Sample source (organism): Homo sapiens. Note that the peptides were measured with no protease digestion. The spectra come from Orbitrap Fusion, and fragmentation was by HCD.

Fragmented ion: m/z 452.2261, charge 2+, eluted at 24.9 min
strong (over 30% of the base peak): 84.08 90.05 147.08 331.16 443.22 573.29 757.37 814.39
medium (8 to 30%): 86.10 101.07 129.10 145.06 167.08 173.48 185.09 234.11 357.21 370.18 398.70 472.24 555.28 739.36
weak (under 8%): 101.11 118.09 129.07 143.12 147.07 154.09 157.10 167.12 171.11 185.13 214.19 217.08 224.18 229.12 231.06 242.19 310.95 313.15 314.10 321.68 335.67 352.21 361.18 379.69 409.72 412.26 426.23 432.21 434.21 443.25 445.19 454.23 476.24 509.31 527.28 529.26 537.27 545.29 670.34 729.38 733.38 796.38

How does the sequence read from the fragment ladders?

Precursor m/z 452.2261 at 2+ works out to 902.438 Da neutral mass.

y series, C-terminal end first, starting from the mass of water plus a proton (19.018):
y1 90.05: +71.03 = A
y2 147.08: +57.03 = G
y3 234.11: +87.03 = S
y4 331.16: +97.05 = P
y5 432.21: +101.05 = T
The last y ion falls 471.23 short of MH+, which corresponds to an unread stretch

b series, N-terminal end first, starting from the mass of a proton (1.007):
b2 242.19: +241.18 = a gap (could be K + L/I, in either order)
b3 357.21: +115.02 = D
b4 472.24: +115.03 = D
b5 573.29: +101.05 = T
b6 670.34: +97.05 = P
b7 757.37: +87.03 = S
b8 814.39: +57.02 = G
Remaining mass between the last b ion and MH+ - H2O: 71.04 = A

These singly charged ions give only part of the sequence: <241.18>DDTPSGA.

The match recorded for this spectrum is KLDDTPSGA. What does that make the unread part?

The gap of 241.18 is KL, calculated 241.179.
The peptide's calculated mass is 902.435 Da.

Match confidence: 0.99
Labelled peaks: 90.05 [y1]; 147.08 [y2]; 234.11 [y3]; 331.16 [y4]; 432.21 [y5]; 242.19 [b2]; 357.21 [b3]; 472.24 [b4]; 573.29 [b5]; 670.34 [b6]; 335.67 [b6^2+]; 757.37 [b7]; 814.39 [b8]; 129.07 [y2-18]; 313.15 [y4-18]; 224.18 [b2-18]; 454.23 [b4-18]; 555.28 [b5-18]; 739.36 [b7-18]; 370.18 [b7-18^2+]; 796.38 [b8-18]; 398.70 [b8-18^2+]; 101.11 [a1]; 214.19 [a2]; 545.29 [a5]; 729.38 [a7]; 443.22 [parent-18^2+]; 145.06 [int(SG)]; 157.10 [int(PS-28)]; 167.08 [int(PS-18)]; 185.09 [int(PS)]; 217.08 [int(DT)]; 229.12 [int(LD)]; 231.06 [int(DD)]; 445.19 [int(LDDT)]; 84.08 [K-17 immonium]; 86.10 [L/I immonium]